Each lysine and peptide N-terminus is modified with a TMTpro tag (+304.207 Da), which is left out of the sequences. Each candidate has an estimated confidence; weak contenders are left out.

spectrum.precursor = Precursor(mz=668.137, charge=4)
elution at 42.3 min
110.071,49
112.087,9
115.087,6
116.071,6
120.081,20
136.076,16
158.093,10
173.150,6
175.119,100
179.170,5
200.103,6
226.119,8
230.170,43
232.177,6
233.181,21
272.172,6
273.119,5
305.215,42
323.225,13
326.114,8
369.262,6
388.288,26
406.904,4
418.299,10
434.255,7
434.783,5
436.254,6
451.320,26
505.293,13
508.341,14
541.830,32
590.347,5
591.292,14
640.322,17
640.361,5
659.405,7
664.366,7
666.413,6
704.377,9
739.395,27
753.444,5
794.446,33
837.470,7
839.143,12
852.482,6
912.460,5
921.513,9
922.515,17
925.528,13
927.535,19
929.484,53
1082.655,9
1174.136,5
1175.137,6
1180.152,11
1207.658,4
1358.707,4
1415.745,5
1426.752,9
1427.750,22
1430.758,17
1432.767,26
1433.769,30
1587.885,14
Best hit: KMVDPEKPQLGMIDR
Certainty: high, 99%
Alternative assignments: none in contention
Elemental formula: C99[13C]21H204N24[15N]6O32S2 | Matched intensity: 36% | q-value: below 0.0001 | Protein match: Poly [ADP-ribose] polymerase 1 (PARP1, P09874) | Protein positions: 142-156
Matched peaks:
112.087	immonium R-NH3
158.093	y1-NH3
175.119	y1
273.119	y2-NH3
305.215	tag ion
369.262	b1++
434.783	b2++
541.830	b4++
591.292	y5
659.405	int PEK
704.377	y6
794.446	y11++
912.460	y8-NH3
929.484	y8
1082.655	b4
1587.885	y11

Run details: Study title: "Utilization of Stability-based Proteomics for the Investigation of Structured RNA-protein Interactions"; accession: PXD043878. Taxonomy: Homo sapiens. Sample conditions: strain: LNCaP; material: nuclear lysate. Protease: trypsin. Precursors were fragmented using HCD; instrument: Orbitrap Exploris 480.